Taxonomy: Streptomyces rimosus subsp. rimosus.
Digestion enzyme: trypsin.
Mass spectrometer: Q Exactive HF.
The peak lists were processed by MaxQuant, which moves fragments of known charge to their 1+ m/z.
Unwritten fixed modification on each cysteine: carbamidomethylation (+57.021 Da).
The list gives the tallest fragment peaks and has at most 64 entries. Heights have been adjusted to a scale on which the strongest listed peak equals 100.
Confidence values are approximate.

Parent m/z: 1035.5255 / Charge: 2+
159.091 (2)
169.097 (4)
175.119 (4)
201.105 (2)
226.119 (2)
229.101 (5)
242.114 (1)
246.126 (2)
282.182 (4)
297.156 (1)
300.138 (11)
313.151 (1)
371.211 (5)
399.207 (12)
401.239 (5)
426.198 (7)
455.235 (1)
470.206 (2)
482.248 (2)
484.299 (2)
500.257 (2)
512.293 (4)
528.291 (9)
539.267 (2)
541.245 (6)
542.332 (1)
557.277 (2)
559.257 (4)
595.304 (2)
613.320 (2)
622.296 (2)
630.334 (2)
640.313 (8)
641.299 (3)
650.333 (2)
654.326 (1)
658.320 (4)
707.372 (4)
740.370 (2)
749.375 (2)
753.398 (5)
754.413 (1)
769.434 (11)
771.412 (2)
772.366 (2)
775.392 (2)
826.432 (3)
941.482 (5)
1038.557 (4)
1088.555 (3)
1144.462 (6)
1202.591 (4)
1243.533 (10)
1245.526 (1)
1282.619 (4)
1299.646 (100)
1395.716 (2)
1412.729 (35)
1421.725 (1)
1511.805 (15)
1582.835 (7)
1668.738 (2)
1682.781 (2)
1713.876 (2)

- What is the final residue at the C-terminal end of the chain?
  That is arginine (R).

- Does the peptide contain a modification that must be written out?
  No modification to report.

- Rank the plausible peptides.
  TGTPMAVLPNFGDQLPNAAR (confidence 0.99)

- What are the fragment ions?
  y12 1299.646, y13 1412.729, y14 1511.805, internal PMAV 399.207, internal PMA 300.138, y7 769.434, y5 528.291, b7-18 640.313, y15 1582.835, b6-18 541.245, y9 941.482, b8-18 753.398, internal PM 229.101, b7 658.320, y11 1202.591, b6 559.257, y1 175.119, y12-17 1282.619, internal PMAVL 512.293, y10 1088.555, internal PM-28 201.105, a7 630.334, y16 1713.876, y12^2 650.333, b8 771.412, y13-17 1395.716, b5-18 470.206, b3-18 242.114

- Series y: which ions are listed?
  y1, y5, y7, y9, y10, y11, y12, y13, y14, y15 and y16.

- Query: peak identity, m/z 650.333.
  At m/z 650.333 the ion is y12^2, which denotes the last 12 residues (PNFGDQLPNAAR), charge 2+.